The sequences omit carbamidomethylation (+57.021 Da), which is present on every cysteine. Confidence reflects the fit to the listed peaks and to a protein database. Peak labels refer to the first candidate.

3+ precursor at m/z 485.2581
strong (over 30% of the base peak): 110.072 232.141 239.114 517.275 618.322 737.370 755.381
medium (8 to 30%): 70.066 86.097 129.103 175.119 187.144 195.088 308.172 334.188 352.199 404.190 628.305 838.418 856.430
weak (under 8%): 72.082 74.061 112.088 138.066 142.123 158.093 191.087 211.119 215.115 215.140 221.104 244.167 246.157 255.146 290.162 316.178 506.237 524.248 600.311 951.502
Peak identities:
| m/z | ion |
|---|---|
| 110.072 | imm H |
| 232.141 | y2 |
| 239.114 | b2 |
| 175.119 | y1 |
| 70.066 | imm P |
| 951.502 | b9 |
| 524.248 | b5-H2O |
| 211.119 | a2 |
| 112.088 | imm R-NH3 |
| 74.061 | imm T |
| 158.093 | y1-NH3 |
| 72.082 | imm V |
| 215.115 | y2-NH3 |
Peptide call: HTTTTRVPGRDGR
How sure: 90%
Mods: none | Precursor mass error: -1.4 ppm | Share of listed intensity explained: 37% | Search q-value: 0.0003 | Observed mass: 1452.752 Da | Stretches of unproven order: H1-T2, T3-G9, R10-D11

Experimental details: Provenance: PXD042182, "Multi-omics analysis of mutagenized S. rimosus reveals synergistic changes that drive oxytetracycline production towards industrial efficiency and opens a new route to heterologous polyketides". Sample origin: Streptomyces rimosus subsp. rimosus. Conditions of this sample: material: cells. Protease: trypsin. The spectra were recorded on Q Exactive HF. Processing: isotope clusters collapsed and converted to charge 1; other peaks left as measured.